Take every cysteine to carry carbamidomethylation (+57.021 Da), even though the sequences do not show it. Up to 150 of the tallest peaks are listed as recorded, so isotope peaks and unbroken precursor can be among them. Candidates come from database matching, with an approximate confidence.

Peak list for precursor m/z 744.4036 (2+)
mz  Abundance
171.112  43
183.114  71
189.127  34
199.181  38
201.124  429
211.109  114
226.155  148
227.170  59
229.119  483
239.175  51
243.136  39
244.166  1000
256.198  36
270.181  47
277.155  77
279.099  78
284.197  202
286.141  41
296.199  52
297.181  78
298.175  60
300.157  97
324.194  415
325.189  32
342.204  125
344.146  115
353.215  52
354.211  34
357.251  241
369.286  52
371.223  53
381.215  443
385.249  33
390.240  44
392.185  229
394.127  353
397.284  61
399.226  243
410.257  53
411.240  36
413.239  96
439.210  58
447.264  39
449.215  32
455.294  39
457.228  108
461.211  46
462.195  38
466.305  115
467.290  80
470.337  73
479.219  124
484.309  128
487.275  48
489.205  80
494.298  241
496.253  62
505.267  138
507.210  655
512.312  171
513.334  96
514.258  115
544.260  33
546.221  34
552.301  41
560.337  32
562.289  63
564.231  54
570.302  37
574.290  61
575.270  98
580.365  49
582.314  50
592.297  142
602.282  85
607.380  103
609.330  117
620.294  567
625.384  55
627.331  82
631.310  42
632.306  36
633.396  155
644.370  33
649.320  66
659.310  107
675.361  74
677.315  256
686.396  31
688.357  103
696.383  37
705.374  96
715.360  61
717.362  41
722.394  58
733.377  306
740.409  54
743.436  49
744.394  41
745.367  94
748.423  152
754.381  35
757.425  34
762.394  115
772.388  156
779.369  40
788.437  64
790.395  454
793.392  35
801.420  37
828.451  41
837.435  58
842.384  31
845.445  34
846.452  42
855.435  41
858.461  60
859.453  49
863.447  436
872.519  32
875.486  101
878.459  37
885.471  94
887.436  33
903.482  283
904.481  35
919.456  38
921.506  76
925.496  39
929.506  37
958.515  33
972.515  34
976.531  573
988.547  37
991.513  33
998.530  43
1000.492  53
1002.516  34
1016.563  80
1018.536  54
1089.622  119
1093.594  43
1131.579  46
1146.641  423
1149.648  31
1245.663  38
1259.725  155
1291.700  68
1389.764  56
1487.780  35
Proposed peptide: EVLGLLDDYLIPK - secure, 99%
Molecular formula: C70H114N14O21
Theoretical neutral mass: 1486.8283 Da
Error: -23.9 ppm
Matched intensity: 53%
Bonds covered: 10 of 12
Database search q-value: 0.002
Protein: Tyrosine 3-monooxygenase/tryptophan 5-monooxygenase activation protein, beta polypeptide like (LOC115567184, A0A671V5M6)
Observed mass: 1486.793 Da
Peak assignments:
mz,ion
244.166,y2
357.251,y3
470.337,y4
633.396,y5
748.423,y6
863.447,y7
976.531,y8
1089.622,y9
1146.641,y10
1259.725,y11
229.119,b2
342.204,b3
399.226,b4
512.312,b5
625.384,b6
740.409,b7
855.435,b8
1131.579,b10
226.155,y2-H2O
845.445,y7-H2O
958.515,y8-H2O
211.109,b2-H2O
324.194,b3-H2O
381.215,b4-H2O
494.298,b5-H2O
607.380,b6-H2O
837.435,b8-H2O
1000.492,b9-H2O
201.124,a2
171.112,internal LG
270.181,internal VLG
277.155,internal YL
279.099,internal DY
284.197,internal LGL
344.146,internal LDD
390.240,internal YLI
392.185,internal DYL
394.127,internal DDY
397.284,internal LGLL
457.228,internal LLDD
505.267,internal DYLI
507.210,internal LDDY

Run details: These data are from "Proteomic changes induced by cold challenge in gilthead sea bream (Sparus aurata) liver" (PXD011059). The sample was sourced from Sparus aurata. Liver lysed in urea/thiourea/CHAPS buffer with TissueLyser; filter-aided sample preparation (reduction, alkylation, trypsin); nanoLC (NanoAcquity) coupled to Q-TOF Ultima MS/MS; Sequest-HT in Proteome Discoverer; label-free quantification. Recorded for this sample: material: liver (pool of three fish); time: t1 (end of 4-week cooling to 11 °C); medium: experimental feed formulation; setting: recirculating aquaculture system tanks; extract: urea/thiourea/CHAPS protein extract, filter-aided tryptic digest. Proteolysis was carried out with trypsin. Data were collected on Q-Tof Ultima.